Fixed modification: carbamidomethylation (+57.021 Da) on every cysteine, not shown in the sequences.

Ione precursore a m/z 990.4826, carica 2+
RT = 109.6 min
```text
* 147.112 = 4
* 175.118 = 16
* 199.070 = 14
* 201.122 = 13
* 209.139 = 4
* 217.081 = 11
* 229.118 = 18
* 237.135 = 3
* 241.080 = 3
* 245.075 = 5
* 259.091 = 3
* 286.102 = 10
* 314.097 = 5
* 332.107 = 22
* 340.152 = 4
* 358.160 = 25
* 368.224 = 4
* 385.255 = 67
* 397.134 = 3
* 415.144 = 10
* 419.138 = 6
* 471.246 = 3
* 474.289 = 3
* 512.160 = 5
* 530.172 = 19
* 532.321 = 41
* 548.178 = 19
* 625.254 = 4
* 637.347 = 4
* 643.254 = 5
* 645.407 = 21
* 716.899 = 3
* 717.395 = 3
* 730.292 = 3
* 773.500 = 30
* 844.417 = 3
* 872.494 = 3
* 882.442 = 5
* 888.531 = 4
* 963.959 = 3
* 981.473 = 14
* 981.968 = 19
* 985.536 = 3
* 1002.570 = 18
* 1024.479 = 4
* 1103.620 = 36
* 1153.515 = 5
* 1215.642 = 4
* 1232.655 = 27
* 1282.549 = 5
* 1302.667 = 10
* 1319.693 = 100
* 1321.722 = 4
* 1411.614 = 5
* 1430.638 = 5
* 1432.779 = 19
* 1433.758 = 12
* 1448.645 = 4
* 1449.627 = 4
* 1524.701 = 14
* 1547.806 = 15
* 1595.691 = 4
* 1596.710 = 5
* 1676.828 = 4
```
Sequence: ESSEDISETNDKLFPLR (confident, 99%)
Modified residues: none
Theoretical neutral mass: 1978.9484 Da
Precursor error: +1.2 ppm
Cleavages seen: 14 of 16
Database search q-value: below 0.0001
Residues whose order the peaks leave open: E1-S2, P15-L16
Fragment ions:
```text
* 147.112 = 4 <?>
* 175.118 = 16 <y1>
* 199.070 = 14 <b2-18>
* 201.122 = 13 <internal IS>
* 209.139 = 4 <?>
* 217.081 = 11 <b2>
* 229.118 = 18 <internal DI>
* 237.135 = 3 <?>
* 241.080 = 3 <?>
* 245.075 = 5 <internal ED>
* 259.091 = 3 <?>
* 286.102 = 10 <b3-18>
* 314.097 = 5 <internal SED-18>
* 332.107 = 22 <internal SED>
* 340.152 = 4 <internal EDI-18>
* 358.160 = 25 <internal EDI>
* 368.224 = 4 <y3-17>
* 385.255 = 67 <y3>
* 397.134 = 3 <?>
* 415.144 = 10 <b4-18>
* 419.138 = 6 <internal SSED>
* 471.246 = 3 <?>
* 474.289 = 3 <?>
* 512.160 = 5 <?>
* 530.172 = 19 <b5-18>
* 532.321 = 41 <y4>
* 548.178 = 19 <b5>
* 625.254 = 4 <?>
* 637.347 = 4 <?>
* 643.254 = 5 <b6-18>
* 645.407 = 21 <y5>
* 716.899 = 3 <y12^2+>
* 717.395 = 3 <y12^2+ isotope>
* 730.292 = 3 <b7-18>
* 773.500 = 30 <y6>
* 844.417 = 3 <?>
* 872.494 = 3 <?>
* 882.442 = 5 <y15^2+>
* 888.531 = 4 <y7>
* 963.959 = 3 <?>
* 981.473 = 14 <p-18^2+>
* 981.968 = 19 <p-17^2+>
* 985.536 = 3 <y8-17>
* 1002.570 = 18 <y8>
* 1024.479 = 4 <?>
* 1103.620 = 36 <y9>
* 1153.515 = 5 <?>
* 1215.642 = 4 <y10-17>
* 1232.655 = 27 <y10>
* 1282.549 = 5 <?>
* 1302.667 = 10 <y11-17>
* 1319.693 = 100 <y11>
* 1321.722 = 4 <?>
* 1411.614 = 5 <?>
* 1430.638 = 5 <b13-18>
* 1432.779 = 19 <y12>
* 1433.758 = 12 <?>
* 1448.645 = 4 <b13>
* 1449.627 = 4 <?>
* 1524.701 = 14 <?>
* 1547.806 = 15 <y13>
* 1595.691 = 4 <b14>
* 1596.710 = 5 <?>
* 1676.828 = 4 <y14>
```

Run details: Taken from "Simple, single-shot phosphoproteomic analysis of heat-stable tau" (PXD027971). The study's record names Macaca mulatta and Rattus norvegicus. Recorded for this sample: material: dorsolateral prefrontal cortex; time: 25.3 years of age; age group: aged; extract: heat-stable fraction, total lysate (unenriched). The sample was digested using trypsin. The spectra were recorded on Q Exactive.